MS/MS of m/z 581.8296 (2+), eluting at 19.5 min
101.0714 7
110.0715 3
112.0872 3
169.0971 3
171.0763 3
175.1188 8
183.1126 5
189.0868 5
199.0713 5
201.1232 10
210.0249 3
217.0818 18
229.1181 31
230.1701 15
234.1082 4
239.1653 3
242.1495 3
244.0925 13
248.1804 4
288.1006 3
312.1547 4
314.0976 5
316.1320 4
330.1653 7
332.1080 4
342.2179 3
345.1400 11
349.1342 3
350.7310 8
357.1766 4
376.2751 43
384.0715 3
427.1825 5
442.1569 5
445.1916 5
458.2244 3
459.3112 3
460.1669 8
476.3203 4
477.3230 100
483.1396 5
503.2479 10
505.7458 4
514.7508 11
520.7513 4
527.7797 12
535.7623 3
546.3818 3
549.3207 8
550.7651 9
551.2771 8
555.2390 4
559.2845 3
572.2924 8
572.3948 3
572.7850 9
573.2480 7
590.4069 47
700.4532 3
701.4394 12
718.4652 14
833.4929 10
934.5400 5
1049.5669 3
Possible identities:
1. IDTDQLTK[TMT6plex] (confidence 0.99)
Elemental formula: C47[13C]4H88N11[15N]O18; Theoretical neutral mass: 1161.6444 Da; Mass error: +0.2 ppm; Bond coverage: 7 of 7; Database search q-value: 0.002; Protein: Penicillin-binding protein activator LpoB (lpoB, A0A6P1ZD18); Location: 86-93; Protein's organism: Oceanidesulfovibrio marinus; Measured neutral mass: 1161.645 Da; Residues whose order the peaks leave open: none
Identified fragments: immonium Q = 101.0714; int DT-CO = 189.0868; int DT-H2O = 199.0713; a2 = 201.1232; int DT = 217.0818; b2 = 229.1181; tag ion = 230.1701; int QL = 242.1495; int DQ = 244.0925; b3-H2O = 312.1547; int DTD-H2O = 314.0976; b3 = 330.1653; int DTD = 332.1080; int TDQ = 345.1400; y4-H2O²⁺ = 350.7310; int DQL = 357.1766; y1 = 376.2751; b4-H2O = 427.1825; b4 = 445.1916; int TDQL = 458.2244; y2-H2O = 459.3112; int DTDQ = 460.1669; y2 = 477.3230; b5-H2O = 555.2390; y3-H2O = 572.3948; b5 = 573.2480; y3 = 590.4069; y4-H2O = 700.4532; y4-NH3 = 701.4394; y4 = 718.4652; y5 = 833.4929; y6 = 934.5400; y7 = 1049.5669

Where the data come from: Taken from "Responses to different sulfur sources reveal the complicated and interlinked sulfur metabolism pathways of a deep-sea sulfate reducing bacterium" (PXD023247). Sample species: Oceanidesulfovibrio marinus. Proteins were cut into peptides with trypsin. The instrument in this experiment was Q Exactive Plus; ions were fragmented by HCD.